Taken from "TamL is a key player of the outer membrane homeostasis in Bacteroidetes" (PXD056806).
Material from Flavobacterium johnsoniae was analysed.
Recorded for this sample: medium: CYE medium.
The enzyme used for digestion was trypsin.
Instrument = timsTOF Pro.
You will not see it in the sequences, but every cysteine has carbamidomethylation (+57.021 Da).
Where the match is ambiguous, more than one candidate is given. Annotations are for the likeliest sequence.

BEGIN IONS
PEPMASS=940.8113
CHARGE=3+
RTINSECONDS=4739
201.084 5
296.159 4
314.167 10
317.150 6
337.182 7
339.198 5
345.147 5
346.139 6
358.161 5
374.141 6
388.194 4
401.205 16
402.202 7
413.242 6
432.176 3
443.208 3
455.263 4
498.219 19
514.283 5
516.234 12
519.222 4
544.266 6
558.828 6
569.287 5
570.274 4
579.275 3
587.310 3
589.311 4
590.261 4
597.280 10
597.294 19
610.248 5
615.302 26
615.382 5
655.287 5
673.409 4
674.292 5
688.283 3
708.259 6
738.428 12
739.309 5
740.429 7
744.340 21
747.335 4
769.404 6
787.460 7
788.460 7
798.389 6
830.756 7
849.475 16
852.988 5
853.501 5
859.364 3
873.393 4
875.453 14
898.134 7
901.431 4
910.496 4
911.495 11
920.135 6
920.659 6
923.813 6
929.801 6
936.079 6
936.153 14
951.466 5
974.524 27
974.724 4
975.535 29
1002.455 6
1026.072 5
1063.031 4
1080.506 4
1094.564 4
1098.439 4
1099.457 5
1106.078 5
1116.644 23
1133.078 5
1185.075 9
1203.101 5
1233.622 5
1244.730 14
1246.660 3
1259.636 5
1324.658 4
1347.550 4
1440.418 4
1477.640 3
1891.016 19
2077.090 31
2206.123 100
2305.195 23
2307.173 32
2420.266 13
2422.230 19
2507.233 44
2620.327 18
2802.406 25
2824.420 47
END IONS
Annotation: 2206.123 is y20 | 2507.233 is y23 | 2077.090 is y19 | 974.524 is y18^2 | 615.302 is b6 | 2305.195 is y21 | 1116.644 is y10 | 744.340 is b7 | 1891.016 is y17 | 498.219 is b5-H2O | 597.294 is b6-H2O | 2620.327 is y24 | 401.205 is b4 | 849.475 is y7 | 1244.730 is y11 | 2420.266 is y22 | 516.234 is b5 | 314.167 is b3 | 787.460 is y14^2 | 558.828 is y10^2 | 615.382 is y5 | 201.084 is b2 | 852.988 is y15^2 | 358.161 is int. VEE | 901.431 is b17^2 | 910.496 is y16^2 | 873.393 is b8 | 1098.439 is b11-H2O | 1094.564 is y20-H2O^2 | 296.159 is b3-H2O | 1477.640 is b14
Possible sequences:
- EALSDVEEGADMVMVKPGIAYLDIVR, 99%
Modifications: none
Monoisotopic mass: 2819.4085 Da
Precursor mass error: +1.3 ppm
Cleavages seen: 17 of 25
Organism: Flavobacterium johnsoniae
Precursor neutral mass: 2819.412 Da